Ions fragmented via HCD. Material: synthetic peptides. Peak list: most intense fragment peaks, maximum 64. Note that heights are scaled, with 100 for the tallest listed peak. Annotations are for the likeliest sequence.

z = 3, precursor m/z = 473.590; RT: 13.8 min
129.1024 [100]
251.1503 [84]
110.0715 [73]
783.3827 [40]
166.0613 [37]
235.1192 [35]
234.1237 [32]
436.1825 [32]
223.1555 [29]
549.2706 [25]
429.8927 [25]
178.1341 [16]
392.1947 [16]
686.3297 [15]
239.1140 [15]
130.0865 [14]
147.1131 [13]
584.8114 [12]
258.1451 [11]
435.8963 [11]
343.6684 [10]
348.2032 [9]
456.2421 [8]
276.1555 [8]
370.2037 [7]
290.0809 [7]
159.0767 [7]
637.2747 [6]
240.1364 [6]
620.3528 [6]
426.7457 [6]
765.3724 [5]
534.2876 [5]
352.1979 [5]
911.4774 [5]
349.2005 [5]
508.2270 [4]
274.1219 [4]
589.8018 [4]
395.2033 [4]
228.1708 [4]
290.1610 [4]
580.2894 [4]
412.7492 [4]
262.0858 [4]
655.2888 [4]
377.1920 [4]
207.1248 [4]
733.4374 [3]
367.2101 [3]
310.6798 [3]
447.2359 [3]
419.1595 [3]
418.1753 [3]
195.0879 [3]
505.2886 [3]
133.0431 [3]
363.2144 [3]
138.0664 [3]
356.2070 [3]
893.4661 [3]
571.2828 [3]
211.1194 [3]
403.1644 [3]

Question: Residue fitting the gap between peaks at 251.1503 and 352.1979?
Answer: Gap of 101.0476 observed, consistent with residue mass 101.0477 for threonine (T).

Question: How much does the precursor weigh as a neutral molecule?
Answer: Computed: 1417.748 Da. Method: (m/z − 1.00728) × 3.

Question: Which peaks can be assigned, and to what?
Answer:
  147.1131 y1
  276.1555 y2
  436.1825 y3
  549.2706 y4
  686.3297 y5
  343.6684 y5^2+
  783.3827 y6
  392.1947 y6^2+
  911.4774 y7
  456.2421 y7^2+
  534.2876 y9^2+
  584.8114 y10^2+
  435.8963 y11^3+
  251.1503 b2
  352.1979 b3
  733.4374 b7
  129.1024 y1-H2O
  130.0865 y1-NH3
  258.1451 y2-H2O
  418.1753 y3-H2O
  419.1595 y3-NH3
  765.3724 y6-H2O
  893.4661 y7-H2O
  447.2359 y7-H2O^2+
  426.7457 b8-H2O^2+
  223.1555 a2
  159.0767 internal TG
  207.1248 internal PH-CO
  211.1194 internal HT-CO
  228.1708 internal VK
  235.1192 internal PH
  239.1140 internal HT
  262.0858 internal C[Carbamidomethyl]E-CO
  274.1219 internal IC[Carbamidomethyl]
  290.0809 internal C[Carbamidomethyl]E
  348.2032 internal PHI
  363.2144 internal KPH
  395.2033 internal HTGV
  403.1644 internal IC[Carbamidomethyl]E
  637.2747 internal PHIC[Carbamidomethyl]E
  110.0715 immonium H
  133.0431 immonium C(cam)

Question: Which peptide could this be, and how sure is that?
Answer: LHTGVKPHIC[Carbamidomethyl]EK
Estimated confidence: high
Alternative assignments: none